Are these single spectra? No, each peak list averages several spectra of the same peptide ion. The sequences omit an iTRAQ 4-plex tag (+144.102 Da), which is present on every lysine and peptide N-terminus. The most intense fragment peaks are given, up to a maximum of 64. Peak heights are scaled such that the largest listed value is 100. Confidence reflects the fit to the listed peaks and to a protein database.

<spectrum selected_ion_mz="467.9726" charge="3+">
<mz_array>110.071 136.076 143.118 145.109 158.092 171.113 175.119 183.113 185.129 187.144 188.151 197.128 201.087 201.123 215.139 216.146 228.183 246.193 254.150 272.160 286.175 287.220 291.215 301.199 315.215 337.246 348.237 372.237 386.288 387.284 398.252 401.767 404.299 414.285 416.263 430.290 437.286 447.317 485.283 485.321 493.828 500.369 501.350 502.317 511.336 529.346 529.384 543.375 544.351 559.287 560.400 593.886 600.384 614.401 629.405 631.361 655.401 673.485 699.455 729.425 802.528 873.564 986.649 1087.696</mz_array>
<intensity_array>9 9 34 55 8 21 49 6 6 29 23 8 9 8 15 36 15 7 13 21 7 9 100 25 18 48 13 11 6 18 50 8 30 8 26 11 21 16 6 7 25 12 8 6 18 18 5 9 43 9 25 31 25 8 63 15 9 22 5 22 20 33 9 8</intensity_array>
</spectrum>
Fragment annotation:
145.109: whole tag
158.092: y1-NH3
175.119: y1
183.113: VT-H2O internal
185.129: LA internal
187.144: TL-CO internal
188.151: a1
197.128: TL-H2O internal
201.087: AE internal
201.123: VT internal
215.139: TL internal
216.146: b1
286.175: TLA internal
287.220: a2
315.215: b2
337.246: y4^2
386.288: IK internal
398.252: b3-H2O
401.767: y5^2
416.263: b3
430.290: y2-NH3
437.286: y6^2
447.317: y2
493.828: y7^2
501.350: a4
511.336: b4-H2O
529.346: b4
543.375: y3-NH3
544.351: y8^2
560.400: y3
593.886: y9^2
600.384: b5
614.401: b9^2
673.485: y4
729.425: b6
802.528: y5
873.564: y6
986.649: y7
1087.696: y8
Sequence: AVTLAEIIKR (near certain)
Mods: only the fixed ones; Elemental formula: C58[13C]6H116N16[15N]2O16; Intensity explained: 63%; Cleavages seen: 9 of 9

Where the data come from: Taxonomy: Plasmodium falciparum. Peptides were fragmented with HCD.